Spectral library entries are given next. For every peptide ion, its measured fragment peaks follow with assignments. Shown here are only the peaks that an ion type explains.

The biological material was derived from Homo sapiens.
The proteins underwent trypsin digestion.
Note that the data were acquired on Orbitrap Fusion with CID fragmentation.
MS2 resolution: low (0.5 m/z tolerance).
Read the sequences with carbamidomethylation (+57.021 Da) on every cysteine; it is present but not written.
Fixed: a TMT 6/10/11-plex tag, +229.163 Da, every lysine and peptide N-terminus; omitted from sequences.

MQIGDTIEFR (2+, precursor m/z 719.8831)
305.19 : 5 <y2-NH3>
322.18 : 46 <y2>
361.19 : 11 <b1>
451.15 : 3 <y3>
461.23 : 3 <a2>
489.26 : 20 <b2>
564.35 : 2 <y4>
574.39 : 5 <a3>
602.28 : 13 <b3>
659.34 : 5 <b4>
665.40 : 96 <y5>
710.77 : 10 <parent-H2O²⁺>
774.35 : 100 <b5>
775.30 : 5 <b5 isotope>
837.35 : 16 <y7>
838.25 : 3 <y7 isotope>
875.49 : 14 <b6>
950.54 : 12 <y8>
960.58 : 2 <a7>
970.49 : 3 <b7-H2O>
988.58 : 15 <b7>
1060.50 : 2 <y9-H2O>
1061.49 : 7 <y9-NH3>
1062.56 : 3 <y9-NH3 isotope>
1078.58 : 14 <y9>
1079.59 : 2 <y9 isotope>
1089.62 : 3 <a8>
1117.64 : 86 <b8>
1264.79 : 8 <b9>
Reliability: almost certain